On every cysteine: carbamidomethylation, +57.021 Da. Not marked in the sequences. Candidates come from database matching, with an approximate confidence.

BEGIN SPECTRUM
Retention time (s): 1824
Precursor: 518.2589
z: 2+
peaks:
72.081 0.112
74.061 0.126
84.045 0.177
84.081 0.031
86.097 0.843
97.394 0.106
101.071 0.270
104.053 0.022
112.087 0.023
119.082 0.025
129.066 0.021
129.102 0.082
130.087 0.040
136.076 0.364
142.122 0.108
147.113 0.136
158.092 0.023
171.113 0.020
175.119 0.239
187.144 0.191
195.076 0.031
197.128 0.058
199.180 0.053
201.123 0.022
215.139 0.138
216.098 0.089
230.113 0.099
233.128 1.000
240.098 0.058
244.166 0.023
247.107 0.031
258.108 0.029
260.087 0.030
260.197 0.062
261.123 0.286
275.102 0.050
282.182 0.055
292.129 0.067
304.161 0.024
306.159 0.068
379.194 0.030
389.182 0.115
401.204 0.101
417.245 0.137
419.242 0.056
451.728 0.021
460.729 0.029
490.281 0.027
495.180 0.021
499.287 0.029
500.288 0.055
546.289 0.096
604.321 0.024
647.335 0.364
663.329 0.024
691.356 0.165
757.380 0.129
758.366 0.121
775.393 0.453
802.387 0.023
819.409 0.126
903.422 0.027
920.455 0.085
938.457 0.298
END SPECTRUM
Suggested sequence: PYQTEIER
Certainty: near certain
Molecular formula: C45H70N12O16
Calculated mass: 1034.5033 Da
Bonds covered: 7 of 7
Source protein: 1,4-alpha-glucan branching enzyme (PLOB_00008577, A0ABN8QRE4)
Measured neutral mass: 1034.503 Da
Assigned peaks:
* 233.128 = a2
* 86.097 = Imm-L/I
* 775.393 = y6
* 136.076 = Imm-Y
* 647.335 = y5
* 938.457 = y7
* 261.123 = b2
* 101.071 = Imm-Q
* 175.119 = y1
* 84.045 = Imm-E-H2O
* 417.245 = y3
* 757.380 = y6-H2O
* 74.061 = Imm-T
* 758.366 = y6-NH3
* 389.182 = b3
* 230.113 = internal-QT
* 546.289 = y4
* 920.455 = y7-H2O
* 292.129 = internal-YQ
* 379.194 = y6-H2O^2+
* 460.729 = y7-H2O^2+
* 304.161 = y2
* 158.092 = y1-NH3
* 112.087 = Imm-R-NH3

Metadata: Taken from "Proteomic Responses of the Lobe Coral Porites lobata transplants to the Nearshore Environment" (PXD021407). Sample from Porites lobata. Sample conditions: material: coral fragment; extract: host S9 post-mitochondrial protein fraction, tryptic digest. Enzyme: trypsin. Instrument: Q Exactive (fragmentation by HCD).